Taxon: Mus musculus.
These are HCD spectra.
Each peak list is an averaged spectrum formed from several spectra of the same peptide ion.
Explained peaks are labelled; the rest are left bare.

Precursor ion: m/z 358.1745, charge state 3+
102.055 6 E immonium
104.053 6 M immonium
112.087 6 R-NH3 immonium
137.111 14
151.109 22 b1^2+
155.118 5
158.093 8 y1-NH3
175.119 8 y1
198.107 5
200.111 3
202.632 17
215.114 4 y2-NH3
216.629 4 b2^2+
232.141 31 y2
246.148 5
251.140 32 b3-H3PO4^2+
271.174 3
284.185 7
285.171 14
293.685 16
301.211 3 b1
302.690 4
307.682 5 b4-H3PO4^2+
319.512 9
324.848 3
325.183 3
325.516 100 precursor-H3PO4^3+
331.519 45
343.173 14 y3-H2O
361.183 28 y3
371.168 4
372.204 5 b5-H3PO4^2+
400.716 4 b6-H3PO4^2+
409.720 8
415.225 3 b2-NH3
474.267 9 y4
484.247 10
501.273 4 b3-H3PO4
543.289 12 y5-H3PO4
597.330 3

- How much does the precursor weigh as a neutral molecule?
  1071.502 Da, found by subtracting 1.00728 from the m/z and multiplying the difference by 3.

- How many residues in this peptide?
  7 residues in total.

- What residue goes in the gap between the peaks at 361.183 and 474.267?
  A gap of 113.084 fits leucine or isoleucine (L/I), residue mass 113.084.

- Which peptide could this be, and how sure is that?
  1. (itraq4)-RMS(ph)LEGR (0.99)

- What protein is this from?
  Caspase-8 (Casp8, O89110), residues 186 to 192.

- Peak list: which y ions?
  y1, y2, y3 and y4.